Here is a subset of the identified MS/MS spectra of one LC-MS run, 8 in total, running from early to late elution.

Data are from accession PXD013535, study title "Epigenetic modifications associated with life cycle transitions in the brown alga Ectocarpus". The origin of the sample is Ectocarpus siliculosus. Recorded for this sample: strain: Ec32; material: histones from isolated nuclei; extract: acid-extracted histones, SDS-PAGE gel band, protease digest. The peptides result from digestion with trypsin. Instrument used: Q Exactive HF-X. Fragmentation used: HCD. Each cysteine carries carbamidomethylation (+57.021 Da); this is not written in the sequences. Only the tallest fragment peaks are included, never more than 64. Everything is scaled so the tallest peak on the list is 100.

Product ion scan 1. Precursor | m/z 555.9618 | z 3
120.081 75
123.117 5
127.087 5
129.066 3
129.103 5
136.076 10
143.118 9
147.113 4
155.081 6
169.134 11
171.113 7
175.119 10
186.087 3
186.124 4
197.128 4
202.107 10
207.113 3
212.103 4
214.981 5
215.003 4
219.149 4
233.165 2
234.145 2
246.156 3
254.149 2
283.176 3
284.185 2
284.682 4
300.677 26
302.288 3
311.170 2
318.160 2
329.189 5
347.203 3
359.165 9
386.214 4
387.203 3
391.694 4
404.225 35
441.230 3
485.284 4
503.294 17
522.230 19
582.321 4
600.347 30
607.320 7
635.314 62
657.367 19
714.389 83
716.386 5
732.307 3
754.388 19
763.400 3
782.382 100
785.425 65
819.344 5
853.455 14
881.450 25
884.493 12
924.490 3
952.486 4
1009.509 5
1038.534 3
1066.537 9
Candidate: RSDYLFVAGGPVGTAR [confident, 99%]
Theoretical neutral mass: 1664.8635 Da | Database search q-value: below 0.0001 | Protein: Superoxide dismutase (Esi_0056_0049, D8LPY1)
Labelled peaks:
120.081 75 imm F
123.117 5 ?
127.087 5 internal GP-28
129.066 3 internal AG
129.103 5 ?
136.076 10 imm Y
143.118 9 internal VA-28
147.113 4 ?
155.081 6 internal GP
169.134 11 internal PV-28
171.113 7 internal VA
175.119 10 y1
186.087 3 internal AGG
186.124 4 ?
197.128 4 internal PV
202.107 10 ?
207.113 3 ?
212.103 4 internal GGP
214.981 5 ?
215.003 4 ?
219.149 4 ?
233.165 2 ?
234.145 2 ?
246.156 3 y2
254.149 2 internal GPV
283.176 3 ?
284.185 2 ?
284.682 4 ?
300.677 26 y6^2+
302.288 3 ?
311.170 2 internal GGPV
318.160 2 b5^2+
329.189 5 y7^2+
347.203 3 y3
359.165 9 b3
386.214 4 y4-18
387.203 3 ?
391.694 4 b6^2+
404.225 35 y4
441.230 3 b7^2+
485.284 4 y5-18
503.294 17 y5
522.230 19 b4
582.321 4 ?
600.347 30 y6
607.320 7 a5
635.314 62 b5
657.367 19 y7
714.389 83 y8
716.386 5 ?
732.307 3 ?
754.388 19 a6
763.400 3 ?
782.382 100 b6
785.425 65 y9
819.344 5 ?
853.455 14 a7
881.450 25 b7
884.493 12 y10
924.490 3 a8
952.486 4 b8
1009.509 5 b9
1038.534 3 a10
1066.537 9 b10

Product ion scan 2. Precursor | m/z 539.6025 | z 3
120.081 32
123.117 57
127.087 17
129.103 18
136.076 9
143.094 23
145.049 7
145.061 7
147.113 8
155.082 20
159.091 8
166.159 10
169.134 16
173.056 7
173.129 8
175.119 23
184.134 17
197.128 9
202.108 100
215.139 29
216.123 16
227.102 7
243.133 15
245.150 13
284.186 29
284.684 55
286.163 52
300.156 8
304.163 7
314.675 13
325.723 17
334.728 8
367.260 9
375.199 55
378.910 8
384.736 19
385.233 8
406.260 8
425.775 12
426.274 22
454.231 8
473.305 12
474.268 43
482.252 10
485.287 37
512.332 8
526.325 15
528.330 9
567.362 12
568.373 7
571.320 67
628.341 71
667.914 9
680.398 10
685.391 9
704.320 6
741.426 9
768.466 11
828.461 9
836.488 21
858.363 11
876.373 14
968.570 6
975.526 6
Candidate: DGPEDKFSLGPVAER [confident, 99%]
Theoretical neutral mass: 1615.7842 Da | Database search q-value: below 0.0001 | Protein: Phosphoglycerate kinase (Esi_0151_0005, D8LFP9)
Labelled peaks:
120.081 32 imm F
123.117 57 ?
127.087 17 ?
129.103 18 ?
136.076 9 ?
143.094 23 ?
145.049 7 ?
145.061 7 a2
147.113 8 ?
155.082 20 ?
159.091 8 ?
166.159 10 ?
169.134 16 ?
173.056 7 b2
173.129 8 ?
175.119 23 y1
184.134 17 ?
197.128 9 ?
202.108 100 ?
215.139 29 ?
216.123 16 ?
227.102 7 ?
243.133 15 ?
245.150 13 ?
284.186 29 ?
284.684 55 ?
286.163 52 y5^2+
300.156 8 internal VAE
304.163 7 y2
314.675 13 y6^2+
325.723 17 ?
334.728 8 ?
367.260 9 ?
375.199 55 y3
378.910 8 ?
384.736 19 ?
385.233 8 ?
406.260 8 ?
425.775 12 ?
426.274 22 ?
454.231 8 ?
473.305 12 ?
474.268 43 y4
482.252 10 y13^3+
485.287 37 ?
512.332 8 ?
526.325 15 ?
528.330 9 ?
567.362 12 ?
568.373 7 ?
571.320 67 y5
628.341 71 y6
667.914 9 ?
680.398 10 ?
685.391 9 ?
704.320 6 ?
741.426 9 y7
768.466 11 ?
828.461 9 y8
836.488 21 ?
858.363 11 b8-18
876.373 14 b8
968.570 6 ?
975.526 6 y9

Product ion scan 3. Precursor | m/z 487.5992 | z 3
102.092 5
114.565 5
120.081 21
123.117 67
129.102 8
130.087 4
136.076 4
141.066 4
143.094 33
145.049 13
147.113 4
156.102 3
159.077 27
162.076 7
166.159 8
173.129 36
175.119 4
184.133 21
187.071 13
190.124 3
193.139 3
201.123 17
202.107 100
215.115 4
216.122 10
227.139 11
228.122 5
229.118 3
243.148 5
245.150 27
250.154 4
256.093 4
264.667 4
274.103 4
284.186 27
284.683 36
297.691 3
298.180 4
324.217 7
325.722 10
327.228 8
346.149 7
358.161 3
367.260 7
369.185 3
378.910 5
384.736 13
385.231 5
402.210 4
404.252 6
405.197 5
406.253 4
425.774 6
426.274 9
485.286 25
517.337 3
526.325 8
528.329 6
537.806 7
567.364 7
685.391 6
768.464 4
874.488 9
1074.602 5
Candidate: DASITVDELIKEK [probable, 90%]
Theoretical neutral mass: 1459.7770 Da | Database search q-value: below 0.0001 | Protein: Multifunctional fusion protein (tsf, D1J791)
Labelled peaks:
102.092 5 ?
114.565 5 ?
120.081 21 ?
123.117 67 ?
129.102 8 y1-18
130.087 4 y1-17
136.076 4 ?
141.066 4 ?
143.094 33 ?
145.049 13 ?
147.113 4 y1
156.102 3 ?
159.077 27 a2
162.076 7 ?
166.159 8 ?
173.129 36 ?
175.119 4 ?
184.133 21 ?
187.071 13 b2
190.124 3 ?
193.139 3 ?
201.123 17 ?
202.107 100 ?
215.115 4 ?
216.122 10 ?
227.139 11 ?
228.122 5 ?
229.118 3 ?
243.148 5 ?
245.150 27 ?
250.154 4 ?
256.093 4 b3-18
264.667 4 ?
274.103 4 b3
284.186 27 ?
284.683 36 ?
297.691 3 ?
298.180 4 ?
324.217 7 ?
325.722 10 ?
327.228 8 ?
346.149 7 ?
358.161 3 ?
367.260 7 ?
369.185 3 ?
378.910 5 ?
384.736 13 ?
385.231 5 ?
402.210 4 ?
404.252 6 y3
405.197 5 ?
406.253 4 ?
425.774 6 ?
426.274 9 ?
485.286 25 ?
517.337 3 y4
526.325 8 ?
528.329 6 ?
537.806 7 y9^2+
567.364 7 ?
685.391 6 ?
768.464 4 ?
874.488 9 y7
1074.602 5 y9

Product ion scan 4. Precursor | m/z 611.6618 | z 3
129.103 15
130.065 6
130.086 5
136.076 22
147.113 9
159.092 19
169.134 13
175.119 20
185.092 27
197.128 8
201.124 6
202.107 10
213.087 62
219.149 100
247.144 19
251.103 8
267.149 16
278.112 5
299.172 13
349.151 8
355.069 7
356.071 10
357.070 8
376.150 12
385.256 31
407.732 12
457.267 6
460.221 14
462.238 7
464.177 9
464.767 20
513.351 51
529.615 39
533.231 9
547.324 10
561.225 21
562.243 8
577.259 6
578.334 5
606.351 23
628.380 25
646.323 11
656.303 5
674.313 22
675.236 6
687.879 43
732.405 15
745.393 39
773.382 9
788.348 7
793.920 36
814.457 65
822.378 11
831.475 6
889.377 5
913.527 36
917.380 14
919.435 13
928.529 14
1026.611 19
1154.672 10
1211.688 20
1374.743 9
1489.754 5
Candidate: FVPDYGGALVWDKPLR [confident, 99%]
Theoretical neutral mass: 1831.9621 Da | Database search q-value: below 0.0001 | Protein: Uncharacterized protein (Esi_0465_0003, D7G251)
Labelled peaks:
129.103 15 ?
130.065 6 ?
130.086 5 ?
136.076 22 imm Y
147.113 9 ?
159.092 19 imm W
169.134 13 internal VP-28
175.119 20 y1
185.092 27 internal PD-28
197.128 8 internal VP
201.124 6 ?
202.107 10 ?
213.087 62 internal PD
219.149 100 a2
247.144 19 b2
251.103 8 ?
267.149 16 ?
278.112 5 internal YGG
299.172 13 internal GGAL
349.151 8 internal YGGA
355.069 7 ?
356.071 10 ?
357.070 8 ?
376.150 12 internal PDY
385.256 31 y3
407.732 12 y6^2+
457.267 6 y7^2+
460.221 14 ?
462.238 7 ?
464.177 9 ?
464.767 20 ?
513.351 51 y4
529.615 39 y14^3+
533.231 9 ?
547.324 10 ?
561.225 21 ?
562.243 8 ?
577.259 6 ?
578.334 5 ?
606.351 23 y11^2+
628.380 25 y5
646.323 11 ?
656.303 5 ?
674.313 22 ?
675.236 6 ?
687.879 43 y12^2+
732.405 15 ?
745.393 39 y13^2+
773.382 9 ?
788.348 7 ?
793.920 36 y14^2+
814.457 65 y6
822.378 11 ?
831.475 6 ?
889.377 5 ?
913.527 36 y7
917.380 14 ?
919.435 13 ?
928.529 14 ?
1026.611 19 y8
1154.672 10 y10
1211.688 20 y11
1374.743 9 y12
1489.754 5 ?

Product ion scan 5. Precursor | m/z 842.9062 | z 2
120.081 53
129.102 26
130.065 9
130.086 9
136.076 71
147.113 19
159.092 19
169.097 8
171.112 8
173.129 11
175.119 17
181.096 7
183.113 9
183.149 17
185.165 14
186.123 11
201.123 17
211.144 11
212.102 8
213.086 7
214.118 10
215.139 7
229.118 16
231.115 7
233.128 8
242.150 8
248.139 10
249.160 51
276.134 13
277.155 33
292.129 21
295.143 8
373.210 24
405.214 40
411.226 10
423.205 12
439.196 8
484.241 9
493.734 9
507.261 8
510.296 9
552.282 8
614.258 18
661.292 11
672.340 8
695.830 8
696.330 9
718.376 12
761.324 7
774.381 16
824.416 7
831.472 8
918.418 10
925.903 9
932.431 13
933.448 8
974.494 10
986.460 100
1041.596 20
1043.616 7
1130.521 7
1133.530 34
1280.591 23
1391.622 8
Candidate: LYQFFPDLCQPEK [confident, 99%]
Theoretical neutral mass: 1683.7967 Da | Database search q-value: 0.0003 | Protein: Eukaryotic translation initiation factor 3 k subunit (EIF3k, D8LF51)
Labelled peaks:
120.081 53 imm F
129.102 26 y1-18
130.065 9 ?
130.086 9 y1-17
136.076 71 imm Y
147.113 19 y1
159.092 19 ?
169.097 8 ?
171.112 8 ?
173.129 11 ?
175.119 17 ?
181.096 7 ?
183.113 9 ?
183.149 17 ?
185.165 14 ?
186.123 11 ?
201.123 17 internal DL-28
211.144 11 ?
212.102 8 ?
213.086 7 internal PD
214.118 10 ?
215.139 7 ?
229.118 16 internal DL
231.115 7 ?
233.128 8 ?
242.150 8 ?
248.139 10 internal QF-28
249.160 51 a2
276.134 13 internal QF
277.155 33 b2
292.129 21 internal YQ
295.143 8 internal FF
373.210 24 y3
405.214 40 b3
411.226 10 ?
423.205 12 internal QFF
439.196 8 internal YQF
484.241 9 y4-17
493.734 9 y8^2+
507.261 8 ?
510.296 9 ?
552.282 8 b4
614.258 18 internal PDLCQ
661.292 11 y5
672.340 8 ?
695.830 8 y11-18^2+
696.330 9 y11-18^2+ iso1
718.376 12 ?
761.324 7 ?
774.381 16 y6
824.416 7 ?
831.472 8 ?
918.418 10 ?
925.903 9 ?
932.431 13 ?
933.448 8 ?
974.494 10 ?
986.460 100 y8
1041.596 20 ?
1043.616 7 ?
1130.521 7 ?
1133.530 34 y9
1280.591 23 y10
1391.622 8 ?

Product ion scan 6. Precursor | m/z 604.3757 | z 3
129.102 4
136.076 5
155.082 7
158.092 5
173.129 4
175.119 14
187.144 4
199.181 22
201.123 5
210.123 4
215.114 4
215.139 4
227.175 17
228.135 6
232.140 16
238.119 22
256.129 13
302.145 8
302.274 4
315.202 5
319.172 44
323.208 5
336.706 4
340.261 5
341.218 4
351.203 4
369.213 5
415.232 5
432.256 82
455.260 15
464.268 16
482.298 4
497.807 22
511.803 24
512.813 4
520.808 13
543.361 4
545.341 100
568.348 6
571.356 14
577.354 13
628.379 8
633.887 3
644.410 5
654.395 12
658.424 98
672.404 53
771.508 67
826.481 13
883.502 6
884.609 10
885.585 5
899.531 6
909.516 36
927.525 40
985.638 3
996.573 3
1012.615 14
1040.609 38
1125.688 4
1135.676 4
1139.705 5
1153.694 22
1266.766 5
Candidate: LRSTITPGTILILLSGR [confident, 99%]
Theoretical neutral mass: 1810.1040 Da | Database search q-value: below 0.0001 | Protein: 60S ribosomal protein L6 (Esi_0055_0025, D7G468)
Labelled peaks:
129.102 4 ?
136.076 5 ?
155.082 7 internal PG
158.092 5 y1-17
173.129 4 internal LS-28
175.119 14 y1
187.144 4 internal TI-28
199.181 22 internal IL-28
201.123 5 internal LS
210.123 4 ?
215.114 4 y2-17
215.139 4 internal TI
227.175 17 internal IL
228.135 6 ?
232.140 16 y2
238.119 22 internal TPG-18
256.129 13 internal TPG
302.145 8 y3-17
302.274 4 ?
315.202 5 ?
319.172 44 y3
323.208 5 ?
336.706 4 b6^2+
340.261 5 internal ILI
341.218 4 ?
351.203 4 ?
369.213 5 internal ITPG
415.232 5 y4-17
432.256 82 y4
455.260 15 b9-18^2+
464.268 16 b9^2+
482.298 4 internal PGTIL
497.807 22 ?
511.803 24 b10-18^2+
512.813 4 ?
520.808 13 b10^2+
543.361 4 a5
545.341 100 y5
568.348 6 b11-18^2+
571.356 14 b5
577.354 13 b11^2+
628.379 8 ?
633.887 3 b12^2+
644.410 5 a6
654.395 12 b6-18
658.424 98 y6
672.404 53 b6
771.508 67 y7
826.481 13 b8
883.502 6 ?
884.609 10 ?
885.585 5 ?
899.531 6 a9
909.516 36 b9-18
927.525 40 b9
985.638 3 y9
996.573 3 ?
1012.615 14 a10
1040.609 38 b10
1125.688 4 ?
1135.676 4 b11-18
1139.705 5 y11
1153.694 22 b11
1266.766 5 ?

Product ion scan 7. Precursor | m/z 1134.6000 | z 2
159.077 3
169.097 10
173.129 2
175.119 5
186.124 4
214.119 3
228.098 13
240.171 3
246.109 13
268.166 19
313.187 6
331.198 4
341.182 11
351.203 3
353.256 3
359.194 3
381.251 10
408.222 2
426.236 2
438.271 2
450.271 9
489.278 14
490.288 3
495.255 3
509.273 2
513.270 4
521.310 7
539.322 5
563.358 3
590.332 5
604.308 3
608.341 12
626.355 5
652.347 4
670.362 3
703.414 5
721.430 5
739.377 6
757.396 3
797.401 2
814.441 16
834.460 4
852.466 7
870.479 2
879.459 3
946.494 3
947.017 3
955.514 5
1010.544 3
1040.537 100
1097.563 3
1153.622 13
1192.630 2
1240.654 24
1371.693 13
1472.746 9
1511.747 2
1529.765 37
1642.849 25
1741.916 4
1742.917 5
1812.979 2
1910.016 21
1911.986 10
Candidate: SASIPAVLGTMSIPEPLDTAAAR [confident, 99%]
Theoretical neutral mass: 2267.1831 Da | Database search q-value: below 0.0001 | Protein: NADP-dependent oxidoreductase domain-containing protein (Esi_0341_0018, D7FYC6)
Labelled peaks:
159.077 3 b2
169.097 10 internal PA
173.129 2 ?
175.119 5 y1
186.124 4 ?
214.119 3 internal AAA
228.098 13 b3-18
240.171 3 ?
246.109 13 b3
268.166 19 internal PAV
313.187 6 ?
331.198 4 a4
341.182 11 b4-18
351.203 3 ?
353.256 3 ?
359.194 3 b4
381.251 10 internal IPAV
408.222 2 ?
426.236 2 ?
438.271 2 internal PAVLG
450.271 9 ?
489.278 14 y5
490.288 3 ?
495.255 3 ?
509.273 2 b6-18
513.270 4 ?
521.310 7 ?
539.322 5 internal PAVLGT
563.358 3 ?
590.332 5 ?
604.308 3 y6
608.341 12 b7-18
626.355 5 b7
652.347 4 ?
670.362 3 ?
703.414 5 ?
721.430 5 b8-18
739.377 6 ?
757.396 3 ?
797.401 2 ?
814.441 16 y8
834.460 4 ?
852.466 7 ?
870.479 2 ?
879.459 3 ?
946.494 3 y19-18^2+
947.017 3 ?
955.514 5 y19^2+
1010.544 3 b11-18
1040.537 100 y10
1097.563 3 b12-18
1153.622 13 y11
1192.630 2 ?
1240.654 24 y12
1371.693 13 y13
1472.746 9 y14
1511.747 2 y15-18
1529.765 37 y15
1642.849 25 y16
1741.916 4 y17
1742.917 5 y17 iso1
1812.979 2 ?
1910.016 21 y19
1911.986 10 ?

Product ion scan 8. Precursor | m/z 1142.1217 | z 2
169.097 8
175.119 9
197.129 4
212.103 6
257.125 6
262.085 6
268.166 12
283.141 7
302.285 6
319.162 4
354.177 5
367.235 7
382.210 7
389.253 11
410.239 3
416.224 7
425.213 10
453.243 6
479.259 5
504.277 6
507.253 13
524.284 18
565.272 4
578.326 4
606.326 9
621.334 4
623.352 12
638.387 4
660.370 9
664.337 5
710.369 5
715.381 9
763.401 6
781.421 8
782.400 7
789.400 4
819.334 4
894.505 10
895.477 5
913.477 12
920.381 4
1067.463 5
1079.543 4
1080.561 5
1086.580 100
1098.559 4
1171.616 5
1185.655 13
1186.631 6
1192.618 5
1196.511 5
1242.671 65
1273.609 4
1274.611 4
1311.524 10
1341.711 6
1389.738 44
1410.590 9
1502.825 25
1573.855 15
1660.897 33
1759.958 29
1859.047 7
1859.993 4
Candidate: AANPAVVSALFGVPSLEGVDLTR [confident, 99%]
Theoretical neutral mass: 2282.2270 Da | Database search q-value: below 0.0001 | Protein: Uncharacterized protein (Esi_0193_0019, D7FPJ3)
Labelled peaks:
169.097 8 internal PA
175.119 9 y1
197.129 4 internal VP
212.103 6 internal NP
257.125 6 b3
262.085 6 ?
268.166 12 internal PAV
283.141 7 internal ANP
302.285 6 ?
319.162 4 ?
354.177 5 b4
367.235 7 internal PAVV
382.210 7 internal NPAV
389.253 11 y3
410.239 3 ?
416.224 7 ?
425.213 10 b5
453.243 6 ?
479.259 5 ?
504.277 6 y4
507.253 13 b6-17
524.284 18 b6
565.272 4 ?
578.326 4 ?
606.326 9 b7-17
621.334 4 ?
623.352 12 b7
638.387 4 ?
660.370 9 y6
664.337 5 ?
710.369 5 ?
715.381 9 ?
763.401 6 b9-18
781.421 8 b9
782.400 7 ?
789.400 4 ?
819.334 4 ?
894.505 10 b10
895.477 5 ?
913.477 12 ?
920.381 4 ?
1067.463 5 ?
1079.543 4 ?
1080.561 5 ?
1086.580 100 y10
1098.559 4 ?
1171.616 5 ?
1185.655 13 y11
1186.631 6 ?
1192.618 5 ?
1196.511 5 ?
1242.671 65 y12
1273.609 4 ?
1274.611 4 ?
1311.524 10 ?
1341.711 6 ?
1389.738 44 y13
1410.590 9 ?
1502.825 25 y14
1573.855 15 y15
1660.897 33 y16
1759.958 29 y17
1859.047 7 y18
1859.993 4 ?